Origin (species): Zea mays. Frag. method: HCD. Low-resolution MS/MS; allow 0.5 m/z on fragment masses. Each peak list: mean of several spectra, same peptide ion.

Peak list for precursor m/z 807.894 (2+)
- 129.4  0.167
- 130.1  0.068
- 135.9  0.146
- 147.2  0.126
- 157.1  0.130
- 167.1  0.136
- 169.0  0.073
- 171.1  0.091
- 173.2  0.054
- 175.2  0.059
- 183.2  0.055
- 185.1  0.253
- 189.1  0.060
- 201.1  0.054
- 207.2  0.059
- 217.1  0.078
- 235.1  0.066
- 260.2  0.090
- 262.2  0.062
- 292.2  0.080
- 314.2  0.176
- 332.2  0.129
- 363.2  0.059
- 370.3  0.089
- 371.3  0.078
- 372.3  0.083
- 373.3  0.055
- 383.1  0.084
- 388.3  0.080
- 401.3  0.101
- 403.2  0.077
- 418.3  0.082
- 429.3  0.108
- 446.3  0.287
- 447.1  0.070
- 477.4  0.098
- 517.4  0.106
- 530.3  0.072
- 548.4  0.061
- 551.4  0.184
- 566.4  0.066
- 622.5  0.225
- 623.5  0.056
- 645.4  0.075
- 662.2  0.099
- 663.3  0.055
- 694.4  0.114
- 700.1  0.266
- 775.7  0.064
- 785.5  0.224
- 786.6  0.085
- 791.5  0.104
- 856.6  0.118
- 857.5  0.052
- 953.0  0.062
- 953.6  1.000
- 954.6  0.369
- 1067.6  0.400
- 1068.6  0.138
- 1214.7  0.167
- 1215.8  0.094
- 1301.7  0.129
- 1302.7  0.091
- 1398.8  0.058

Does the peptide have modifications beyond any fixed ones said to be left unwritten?
No, none to report.

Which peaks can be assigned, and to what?
147.2  y1
260.2  y2
388.3  y3
551.4  y4
622.5  y5
785.5  y6
856.6  y7
953.6  y8
477.4  y8++
1067.6  y9
1214.7  y10
1301.7  y11
1398.8  y12
700.1  y12++
217.1  b2
314.2  b3
401.3  b4
548.4  b5
370.3  y3-H2O
383.1  b4-H2O
530.3  b5-H2O
645.4  b6-NH3
189.1  a2
623.5  y5 iso1
786.6  y6 iso1
857.5  y7 iso1
954.6  y8 iso1
1068.6  y9 iso1
1215.8  y10 iso1
1302.7  y11 iso1

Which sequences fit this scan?
TDPSFNPAYAYQLK, firm, 99%

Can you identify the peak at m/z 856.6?
The signal at m/z 856.6 corresponds to y7, namely the last 7 residues (AYAYQLK), charge 1+.

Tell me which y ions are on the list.
y1, y2, y3, y4, y5, y6, y7, y8, y9, y10, y11 and y12.

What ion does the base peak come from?
m/z 953.6 is y8: the last 8 residues (PAYAYQLK), charge 1+.

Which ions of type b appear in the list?
b2, b3, b4 and b5.